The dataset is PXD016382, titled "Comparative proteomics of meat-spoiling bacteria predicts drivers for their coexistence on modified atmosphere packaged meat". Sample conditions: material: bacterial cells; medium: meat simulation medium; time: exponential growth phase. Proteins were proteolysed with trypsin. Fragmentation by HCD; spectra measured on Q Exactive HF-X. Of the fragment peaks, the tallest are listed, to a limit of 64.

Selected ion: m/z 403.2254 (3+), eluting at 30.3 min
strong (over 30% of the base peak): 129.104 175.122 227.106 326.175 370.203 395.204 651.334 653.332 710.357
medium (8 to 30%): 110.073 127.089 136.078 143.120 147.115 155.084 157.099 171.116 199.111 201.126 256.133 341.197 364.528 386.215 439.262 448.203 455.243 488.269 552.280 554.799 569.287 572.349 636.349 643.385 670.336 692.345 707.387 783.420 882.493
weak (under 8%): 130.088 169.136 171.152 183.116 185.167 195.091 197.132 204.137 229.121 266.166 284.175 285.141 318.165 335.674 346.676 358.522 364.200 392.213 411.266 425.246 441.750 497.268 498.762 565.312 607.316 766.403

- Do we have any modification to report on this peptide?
  The answer is no.

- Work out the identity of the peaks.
  147.12 -> y1; 284.18 -> y2; 455.24 -> y4; 569.29 -> y5; 670.34 -> y6; 335.67 -> y6++; 783.42 -> y7; 392.21 -> y7++; 882.49 -> y8; 441.75 -> y8++; 554.80 -> y10++; 370.20 -> y10+++; 197.13 -> b2; 326.18 -> b3; 425.25 -> b4; 129.10 -> y1-H2O; 130.09 -> y1-NH3; 266.17 -> y2-H2O; 497.27 -> y9-H2O++; 169.14 -> a2; 439.26 -> int PEVL; 110.07 -> imm(H)

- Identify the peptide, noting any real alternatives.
  VPEVLTNGNHK [0.99]